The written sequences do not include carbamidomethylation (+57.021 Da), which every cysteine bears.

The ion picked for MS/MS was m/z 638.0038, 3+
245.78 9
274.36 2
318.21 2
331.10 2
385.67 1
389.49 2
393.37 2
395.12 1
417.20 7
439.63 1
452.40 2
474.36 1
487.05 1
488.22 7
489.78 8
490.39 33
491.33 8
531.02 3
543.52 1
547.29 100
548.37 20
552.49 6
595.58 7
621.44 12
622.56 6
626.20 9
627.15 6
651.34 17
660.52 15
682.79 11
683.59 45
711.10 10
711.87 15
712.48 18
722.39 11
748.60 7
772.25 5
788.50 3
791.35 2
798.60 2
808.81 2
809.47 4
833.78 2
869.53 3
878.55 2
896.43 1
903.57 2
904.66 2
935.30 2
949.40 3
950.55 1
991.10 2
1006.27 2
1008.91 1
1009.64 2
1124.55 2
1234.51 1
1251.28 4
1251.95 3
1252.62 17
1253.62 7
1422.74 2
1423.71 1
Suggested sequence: FGLVAYASSLDQIGPFAR (firm)
Molecular formula: C89H134N22O25
Monoisotopic mass: 1910.9890 Da
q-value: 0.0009
Precursor neutral mass: 1910.990 Da
Order taken from the database: F1-L3, P15-A17
Labelled peaks:
245.78 9 y4^2
274.36 2 ?
318.21 2 b3
331.10 2 ?
385.67 1 ?
389.49 2 ?
393.37 2 ?
395.12 1 ?
417.20 7 b4
439.63 1 ?
452.40 2 y8^2
474.36 1 ?
487.05 1 ?
488.22 7 b5
489.78 8 ?
490.39 33 y4
491.33 8 y4+i
531.02 3 ?
543.52 1 ?
547.29 100 y5
548.37 20 y5+i
552.49 6 y10^2
595.58 7 ?
621.44 12 ?
622.56 6 ?
626.20 9 ?
627.15 6 ?
651.34 17 b6
660.52 15 y6
682.79 11 ?
683.59 45 b13^2
711.10 10 ?
711.87 15 b14^2
712.48 18 ?
722.39 11 b7
748.60 7 y14^2
772.25 5 ?
788.50 3 y7
791.35 2 ?
798.60 2 ?
808.81 2 ?
809.47 4 b8
833.78 2 ?
869.53 3 b17^2
878.55 2 ?
896.43 1 b9
903.57 2 ?
904.66 2 ?
935.30 2 ?
949.40 3 ?
950.55 1 ?
991.10 2 ?
1006.27 2 ?
1008.91 1 ?
1009.64 2 ?
1124.55 2 b11
1234.51 1 ?
1251.28 4 ?
1251.95 3 ?
1252.62 17 b12
1253.62 7 b12+i
1422.74 2 b14
1423.71 1 b14+i

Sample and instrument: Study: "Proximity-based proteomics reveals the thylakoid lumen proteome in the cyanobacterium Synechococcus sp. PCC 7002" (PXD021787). Organisms in this study: Synechococcus sp. and Picosynechococcus sp. PCC 7002. Recorded for this sample: strain: PCC 7002; material: cells; medium: A+ medium, 37 °C, continuous light; treatment: biotin-phenol 2.5 mM 30 min then H2O2 10 mM 1 min (APEX2 labelling); extract: streptavidin enrichment of biotinylated proteins, on-bead trypsin digest. For digestion, trypsin was used. The spectra were recorded on Q Exactive HF-X. Fragment m/z values are accurate only to about 0.5.